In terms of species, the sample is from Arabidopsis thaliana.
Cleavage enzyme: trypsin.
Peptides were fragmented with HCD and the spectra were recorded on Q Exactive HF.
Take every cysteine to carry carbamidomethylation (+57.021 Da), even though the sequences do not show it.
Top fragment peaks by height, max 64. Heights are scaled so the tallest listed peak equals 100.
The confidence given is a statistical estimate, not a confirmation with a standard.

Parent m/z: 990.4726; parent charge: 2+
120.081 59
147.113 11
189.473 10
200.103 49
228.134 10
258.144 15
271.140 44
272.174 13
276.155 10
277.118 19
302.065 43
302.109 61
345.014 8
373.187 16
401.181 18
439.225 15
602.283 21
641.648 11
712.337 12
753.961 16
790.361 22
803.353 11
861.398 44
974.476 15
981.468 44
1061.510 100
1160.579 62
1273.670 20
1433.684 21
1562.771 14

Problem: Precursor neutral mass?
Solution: The value is 1978.931 Da, the product of (m/z − 1.00728) and 2.

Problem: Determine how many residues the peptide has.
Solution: Its length is 17 residues.

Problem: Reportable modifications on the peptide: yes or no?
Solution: None.

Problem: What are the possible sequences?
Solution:
1) QAAFECLVSIASTYYEK: 0.99

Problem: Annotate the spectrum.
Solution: 120.081 is immonium F, 147.113 is y1, 200.103 is b2, 258.144 is y2-H2O, 271.140 is b3, 276.155 is y2, 277.118 is internal-FE, 373.187 is internal-CLV, 401.181 is b4-NH3, 439.225 is y3, 602.283 is y4, 790.361 is y6, 861.398 is y7, 974.476 is y8, 981.468 is parent-H2O++, 1061.510 is y9, 1160.579 is y10, 1273.670 is y11, 1433.684 is y12

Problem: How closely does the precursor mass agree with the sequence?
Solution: The m/z calculates to 990.4746, so the error is -2.0 ppm.

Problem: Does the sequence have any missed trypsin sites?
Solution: It has none.

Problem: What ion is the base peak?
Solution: That's y9 at m/z 1061.510, in other words the last 9 residues (SIASTYYEK), charge 1+.

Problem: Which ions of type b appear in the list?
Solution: b2 and b3.